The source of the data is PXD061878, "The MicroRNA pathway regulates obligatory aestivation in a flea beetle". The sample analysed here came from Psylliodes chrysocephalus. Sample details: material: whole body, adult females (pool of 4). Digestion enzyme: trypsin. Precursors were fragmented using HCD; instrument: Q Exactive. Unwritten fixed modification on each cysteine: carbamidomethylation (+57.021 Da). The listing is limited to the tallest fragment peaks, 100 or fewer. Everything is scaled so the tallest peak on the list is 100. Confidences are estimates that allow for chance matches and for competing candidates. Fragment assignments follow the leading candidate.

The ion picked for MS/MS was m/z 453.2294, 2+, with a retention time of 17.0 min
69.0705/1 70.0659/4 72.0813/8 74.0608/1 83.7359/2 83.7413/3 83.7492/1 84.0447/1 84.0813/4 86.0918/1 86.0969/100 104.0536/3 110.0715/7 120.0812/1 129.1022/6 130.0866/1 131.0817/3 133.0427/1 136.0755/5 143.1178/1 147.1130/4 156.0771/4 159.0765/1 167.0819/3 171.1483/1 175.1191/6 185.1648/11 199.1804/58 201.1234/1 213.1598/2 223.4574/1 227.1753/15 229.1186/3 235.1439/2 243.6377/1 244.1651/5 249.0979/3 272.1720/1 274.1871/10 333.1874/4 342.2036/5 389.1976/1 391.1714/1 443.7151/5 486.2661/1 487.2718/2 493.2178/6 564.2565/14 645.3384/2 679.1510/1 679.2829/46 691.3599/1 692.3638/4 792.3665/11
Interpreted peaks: 175.12 [y1 +R], 333.19 [y3 +GT], 493.22 [y4 +C], 564.26 [y5 +A], 679.28 [y6 +D], 792.37 [y7 +L], 227.18 [b2 +IL], 342.20 [b3 +D], 199.18 [a2], 131.08 [internal GT-CO], 159.08 [internal GT], 201.12 [internal LD-CO], 229.12 [internal LD], 74.06 [immonium T], 86.10 [immonium L/I], 133.04 [immonium C(cam)]
Peptide call: ILDACGTR [99%]
Calculated monoisotopic mass: 904.4437 Da | Error: +0.7 ppm | Explained intensity: 70% | Cleavages seen: 6 of 7 | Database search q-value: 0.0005 | Source protein: Uncharacterized protein (PSYICH_LOCUS9930, A0A9P0CXQ2) | Residues: 100-107 | Neutral mass: 904.444 Da | Stretches of unproven order: G6-T7